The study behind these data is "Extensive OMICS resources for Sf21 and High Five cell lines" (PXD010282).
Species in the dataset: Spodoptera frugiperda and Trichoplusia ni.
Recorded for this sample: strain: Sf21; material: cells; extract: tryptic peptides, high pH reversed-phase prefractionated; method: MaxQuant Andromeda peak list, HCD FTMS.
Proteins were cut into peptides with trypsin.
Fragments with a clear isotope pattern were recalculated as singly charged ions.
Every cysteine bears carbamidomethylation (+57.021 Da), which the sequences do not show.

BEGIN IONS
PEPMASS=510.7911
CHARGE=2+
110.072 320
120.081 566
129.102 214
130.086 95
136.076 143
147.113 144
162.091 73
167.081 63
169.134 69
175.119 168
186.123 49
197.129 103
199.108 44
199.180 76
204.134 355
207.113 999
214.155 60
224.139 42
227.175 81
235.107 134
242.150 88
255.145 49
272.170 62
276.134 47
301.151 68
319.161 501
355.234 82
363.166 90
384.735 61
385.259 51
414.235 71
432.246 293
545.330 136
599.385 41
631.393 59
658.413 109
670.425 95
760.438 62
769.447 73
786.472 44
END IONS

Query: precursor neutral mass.
With 1.00728 as the proton mass, (m/z − 1.00728) × 2 = 1019.568 Da.

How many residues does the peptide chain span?
Residue count: 9.

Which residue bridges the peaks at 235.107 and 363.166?
Measured gap 128.059 versus residue mass 128.059: a match to glutamine (Q).

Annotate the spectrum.
y(1) +K (147.113), y(2) +G (204.134), y(3) +N[+0.9840] (319.161), y(4) +I (432.246), y(5) +I (545.330), y(6) +L (658.413), y(7) +Q (786.472), b(2) +SF (235.107), b(3) +Q (363.166), y(1)-H2O (129.102), y(1)-NH3 (130.086), y(2)-H2O (186.123), y(3)-H2O (301.151), y(4)-H2O (414.235), y(7)-NH3 (769.447), a(2) (207.113), internal-LI-CO (199.180), internal-QL-CO (214.155), internal-LI (227.175), internal-QL (242.150), internal-FQ (276.134), internal-QLI (355.234), F immonium (120.081)

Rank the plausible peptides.
#1 SFQLIIN[+0.9840]GK: 0.99

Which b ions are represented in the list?
b2 and b3.

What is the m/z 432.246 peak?
m/z 432.246 is y(4): the last 4 residues (INGK), charge 1+.